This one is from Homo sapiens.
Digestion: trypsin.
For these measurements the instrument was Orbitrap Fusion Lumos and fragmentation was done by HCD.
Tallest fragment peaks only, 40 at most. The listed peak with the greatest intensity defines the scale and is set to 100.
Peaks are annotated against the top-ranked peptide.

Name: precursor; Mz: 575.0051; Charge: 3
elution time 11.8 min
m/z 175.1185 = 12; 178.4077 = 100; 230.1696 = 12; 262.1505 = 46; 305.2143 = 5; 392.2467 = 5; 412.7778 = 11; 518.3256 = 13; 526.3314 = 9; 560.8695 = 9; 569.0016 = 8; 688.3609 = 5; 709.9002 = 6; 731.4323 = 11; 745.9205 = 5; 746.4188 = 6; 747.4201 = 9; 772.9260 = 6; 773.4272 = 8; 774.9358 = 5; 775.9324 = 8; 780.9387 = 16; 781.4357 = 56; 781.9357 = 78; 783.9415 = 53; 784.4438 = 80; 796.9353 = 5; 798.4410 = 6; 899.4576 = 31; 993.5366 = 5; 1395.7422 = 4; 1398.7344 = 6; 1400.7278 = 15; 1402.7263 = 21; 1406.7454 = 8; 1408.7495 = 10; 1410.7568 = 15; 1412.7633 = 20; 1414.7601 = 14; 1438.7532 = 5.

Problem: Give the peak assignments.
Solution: 262.1505 (y2); 899.4576 (y8); 518.3256 (b4(2+)); 175.1185 (y1); 731.4323 (b8(2+)); 412.7778 (b2(2+)); 569.0016 (precursor-H2O(3+)); 305.2143 (whole tag); 392.2467 (b1); 688.3609 (y6)

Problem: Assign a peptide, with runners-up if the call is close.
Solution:
#1 [+304.2071]-SK[+304.2071]PNLPSESR, probability 0.99

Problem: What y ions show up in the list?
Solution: y1, y2, y6 and y8.